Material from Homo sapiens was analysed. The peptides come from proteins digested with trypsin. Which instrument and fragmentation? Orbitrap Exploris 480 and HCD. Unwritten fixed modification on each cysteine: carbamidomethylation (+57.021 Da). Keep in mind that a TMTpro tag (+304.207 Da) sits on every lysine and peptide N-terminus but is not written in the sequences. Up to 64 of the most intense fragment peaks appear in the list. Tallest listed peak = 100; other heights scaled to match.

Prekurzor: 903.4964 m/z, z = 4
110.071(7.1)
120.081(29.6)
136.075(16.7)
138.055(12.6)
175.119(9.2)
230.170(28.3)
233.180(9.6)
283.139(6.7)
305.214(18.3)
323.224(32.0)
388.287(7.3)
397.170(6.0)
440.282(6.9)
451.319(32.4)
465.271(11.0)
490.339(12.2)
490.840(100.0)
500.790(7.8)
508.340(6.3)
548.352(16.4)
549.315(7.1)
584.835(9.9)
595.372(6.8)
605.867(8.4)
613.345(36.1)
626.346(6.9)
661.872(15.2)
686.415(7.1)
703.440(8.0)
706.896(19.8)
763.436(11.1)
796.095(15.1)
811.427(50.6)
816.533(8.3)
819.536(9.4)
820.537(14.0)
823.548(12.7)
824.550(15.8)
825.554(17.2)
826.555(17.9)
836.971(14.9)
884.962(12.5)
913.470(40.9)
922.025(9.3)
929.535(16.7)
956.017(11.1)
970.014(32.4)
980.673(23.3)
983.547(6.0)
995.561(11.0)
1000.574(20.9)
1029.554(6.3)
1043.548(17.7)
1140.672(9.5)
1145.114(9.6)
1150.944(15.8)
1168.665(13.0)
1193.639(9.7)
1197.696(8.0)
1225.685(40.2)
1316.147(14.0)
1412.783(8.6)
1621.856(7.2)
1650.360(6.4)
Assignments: {"y_1 +K": 451.319, "y_3 +PK": 980.673, "y_3++": 490.840, "y_4++ +D": 548.352, "y_5++ +D": 605.867, "y_7 +SD": 1412.783, "y_7++": 706.896, "y_8++ +L": 763.436, "y_9++ +F": 836.971, "y_11++ +GL": 922.025, "y_12++ +F": 995.561, "y_15++ +PSD": 1145.114, "y_16++ +P": 1193.639, "y_16+++": 796.095, "b_3 +ERI": 703.440, "b_5 +PE": 929.535, "b_5++": 465.271, "b_6 +A": 1000.574, "b_6++": 500.790, "b_7++ +P": 549.315, "b_8 +A": 1168.665, "b_8++": 584.835, "b_9 +G": 1225.685, "b_9++": 613.345, "b_10++ +P": 661.872, "b_13 +PSD": 1621.856, "b_13++": 811.427, "b_14++ +F": 884.962, "b_15++ +G": 913.470, "b_16++ +L": 970.014, "b_17++ +F": 1043.548, "b_22++": 1316.147, "b_3-NH3": 686.415, "b_6-NH3": 983.547, "a_8": 1140.672, "a_9": 1197.696, "internal-PPSD": 397.170, "Imm-F": 120.081, "cleaved tag": 305.214}
Rank 1: ERIPEAPAGPPSDFGLFLSDDDPKK 99%
Modifications: only the fixed ones
Precursor mass error: +1.8 ppm
Share of listed intensity explained: 71%
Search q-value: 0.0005
Organism: Homo sapiens
Residues whose order the peaks leave open: E1-I3, P4-E5, P11-D13, S19-D20, P23-K24